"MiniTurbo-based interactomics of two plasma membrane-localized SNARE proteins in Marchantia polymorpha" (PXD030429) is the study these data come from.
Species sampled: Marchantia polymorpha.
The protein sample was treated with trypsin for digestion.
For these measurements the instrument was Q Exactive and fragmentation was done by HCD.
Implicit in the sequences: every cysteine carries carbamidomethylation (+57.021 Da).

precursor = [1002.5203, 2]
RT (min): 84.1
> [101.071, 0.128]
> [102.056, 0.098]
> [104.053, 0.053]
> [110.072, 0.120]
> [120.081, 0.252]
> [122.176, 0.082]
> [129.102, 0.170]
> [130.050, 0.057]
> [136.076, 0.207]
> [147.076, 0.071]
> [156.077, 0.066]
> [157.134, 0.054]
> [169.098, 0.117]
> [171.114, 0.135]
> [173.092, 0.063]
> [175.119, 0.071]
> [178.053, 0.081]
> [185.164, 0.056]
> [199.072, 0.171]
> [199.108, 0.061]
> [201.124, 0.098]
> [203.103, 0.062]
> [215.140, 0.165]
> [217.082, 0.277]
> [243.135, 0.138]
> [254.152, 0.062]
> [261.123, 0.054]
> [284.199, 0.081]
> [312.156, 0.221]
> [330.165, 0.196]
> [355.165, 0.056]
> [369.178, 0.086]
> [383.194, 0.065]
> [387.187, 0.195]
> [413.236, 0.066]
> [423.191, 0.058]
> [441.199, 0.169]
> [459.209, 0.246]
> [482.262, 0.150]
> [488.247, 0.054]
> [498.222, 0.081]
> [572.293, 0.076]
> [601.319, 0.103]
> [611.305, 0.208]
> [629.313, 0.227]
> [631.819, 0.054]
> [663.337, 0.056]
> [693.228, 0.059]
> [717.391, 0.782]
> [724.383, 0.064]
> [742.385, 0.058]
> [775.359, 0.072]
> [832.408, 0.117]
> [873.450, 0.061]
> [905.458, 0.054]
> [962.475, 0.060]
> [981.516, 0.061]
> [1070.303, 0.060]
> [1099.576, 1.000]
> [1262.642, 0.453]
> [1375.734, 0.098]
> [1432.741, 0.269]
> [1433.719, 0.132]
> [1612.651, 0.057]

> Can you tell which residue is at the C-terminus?
Arginine (R)

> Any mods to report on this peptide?
No, there is none to report.

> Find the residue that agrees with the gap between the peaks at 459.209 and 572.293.
Spacing 113.084 -> leucine or isoleucine (L/I), residue mass 113.084.

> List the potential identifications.
EISEIGIYPAVDPLGSTSR
Match probability: 99%
Lower-ranked matches: none

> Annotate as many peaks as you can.
102.056 a1, 136.076 Y immonium, 169.098 PA internal, 171.114 IG internal, 175.119 y1, 199.072 SE-H2O internal, 201.124 IS internal, 215.140 a2, 217.082 SE internal, 243.135 b2, 261.123 YP internal, 284.199 IGI internal, 312.156 b3-H2O, 330.165 b3, 383.194 PAVD internal, 387.187 SEIG internal, 413.236 EIGI internal, 441.199 b4-H2O, 459.209 b4, 572.293 b5, 601.319 a6, 611.305 b6-H2O, 629.313 b6, 631.819 y12++, 717.391 y7, 724.383 b7-H2O, 742.385 b7, 832.408 y8, 905.458 b8, 1099.576 y11, 1262.642 y12, 1375.734 y13, 1432.741 y14

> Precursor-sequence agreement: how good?
Error in ppm: +2.4 (calculated m/z 1002.5178).